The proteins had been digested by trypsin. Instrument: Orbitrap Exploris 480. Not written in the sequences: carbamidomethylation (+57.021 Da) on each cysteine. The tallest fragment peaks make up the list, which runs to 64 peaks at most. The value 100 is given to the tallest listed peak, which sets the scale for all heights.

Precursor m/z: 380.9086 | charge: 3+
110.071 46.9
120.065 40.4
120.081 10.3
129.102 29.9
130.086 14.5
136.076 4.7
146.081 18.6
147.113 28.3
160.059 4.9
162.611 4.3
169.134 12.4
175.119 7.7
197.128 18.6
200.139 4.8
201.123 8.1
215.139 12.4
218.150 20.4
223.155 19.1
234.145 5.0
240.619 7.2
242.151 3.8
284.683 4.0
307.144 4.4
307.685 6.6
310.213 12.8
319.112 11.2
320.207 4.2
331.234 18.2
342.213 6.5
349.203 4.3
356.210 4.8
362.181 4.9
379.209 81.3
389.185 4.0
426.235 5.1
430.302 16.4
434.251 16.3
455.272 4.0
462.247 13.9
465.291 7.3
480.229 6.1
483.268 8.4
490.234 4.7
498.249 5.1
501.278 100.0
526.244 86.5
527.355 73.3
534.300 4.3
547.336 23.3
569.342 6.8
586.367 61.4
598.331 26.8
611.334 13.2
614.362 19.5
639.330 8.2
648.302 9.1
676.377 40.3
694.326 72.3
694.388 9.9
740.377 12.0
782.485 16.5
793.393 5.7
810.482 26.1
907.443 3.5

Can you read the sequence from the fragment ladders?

The 3+ precursor at m/z 380.9086 corresponds to a neutral mass of 1139.704 Da.

y ladder, read from the C-terminal end, beginning with water plus a proton (19.018):
y1 147.113: +128.095 = K
y2 218.150: +71.037 = A
y3 331.234: +113.084 = L/I
y4 430.302: +99.068 = V
y5 527.355: +97.053 = P
Going from the last y ion to the whole peptide (MH+): 613.36 = a stretch that the mass alone does not identify

From a start of one proton (1.007), the b ions read from the N-terminal end:
b? 501.278: +500.271 = a stretch that the mass alone does not identify
b? 614.362: +113.084 = L/I
b? 810.482: +196.120 = a mass that would fit P + V
The last b ion falls 312.22 short of MH+ minus water, which corresponds to maybe R + R

Sequence with mass gaps: {500.271}LPVLAK. L is written for L/I.

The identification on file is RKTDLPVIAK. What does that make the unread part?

- RKTD: calculated 500.271, observed 500.271
Peptide mass: 1139.703 Da (calculated).

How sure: confident
Ions assigned:
129.102	y1-H2O
130.086	y1-NH3
147.113	y1
200.139	y2-H2O
201.123	y2-NH3
218.150	y2
307.685	b5^2
310.213	int. LPV
331.234	y3
356.210	b6^2
430.302	y4
483.268	b4-H2O
501.278	b4
527.355	y5
586.367	a5
614.362	b5
694.388	b6-NH3
782.485	a7
810.482	b7